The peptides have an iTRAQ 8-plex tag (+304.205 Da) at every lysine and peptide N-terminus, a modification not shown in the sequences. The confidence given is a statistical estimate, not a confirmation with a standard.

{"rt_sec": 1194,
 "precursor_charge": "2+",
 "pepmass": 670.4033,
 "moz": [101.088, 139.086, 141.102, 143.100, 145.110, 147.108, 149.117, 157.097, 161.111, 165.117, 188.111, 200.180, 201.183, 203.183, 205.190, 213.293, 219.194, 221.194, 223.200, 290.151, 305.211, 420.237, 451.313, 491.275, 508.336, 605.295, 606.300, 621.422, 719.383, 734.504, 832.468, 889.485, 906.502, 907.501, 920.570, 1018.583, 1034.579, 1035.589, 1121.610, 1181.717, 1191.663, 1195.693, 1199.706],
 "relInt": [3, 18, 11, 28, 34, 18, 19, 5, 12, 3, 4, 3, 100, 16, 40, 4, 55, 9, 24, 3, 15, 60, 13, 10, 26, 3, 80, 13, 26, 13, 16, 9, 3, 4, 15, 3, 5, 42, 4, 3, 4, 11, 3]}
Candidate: DADILGK (near certain)
PTMs: only the fixed ones
Monoisotopic mass: 1338.7968 Da
Mass error: -3.6 ppm
Explained intensity: 37%
Backbone bonds with an ion: 6 of 6
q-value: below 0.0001
Observed mass: 1338.792 Da
Stretches of unproven order: none
Matched peaks: 606.300 is b3, 420.237 is b1, 719.383 is b4, 508.336 is y2, 832.468 is b5, 920.570 is y6, 305.211 is tag ion, 621.422 is y3, 734.504 is y4, 451.313 is y1, 491.275 is b2, 889.485 is b6

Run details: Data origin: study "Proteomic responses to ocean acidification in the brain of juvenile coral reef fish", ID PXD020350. Taxonomy: Acanthochromis polyacanthus. Recorded for this sample: material: whole brain; time: juvenile, 5 weeks old; extract: protein, tryptic peptides, SCX fractionated; mixed channels: control and elevated CO2 (short-term, long-term, inter-generational) for sensitive and tolerant parental phenotypes. The peptides come from proteins digested with trypsin. Measured on Q Exactive HF.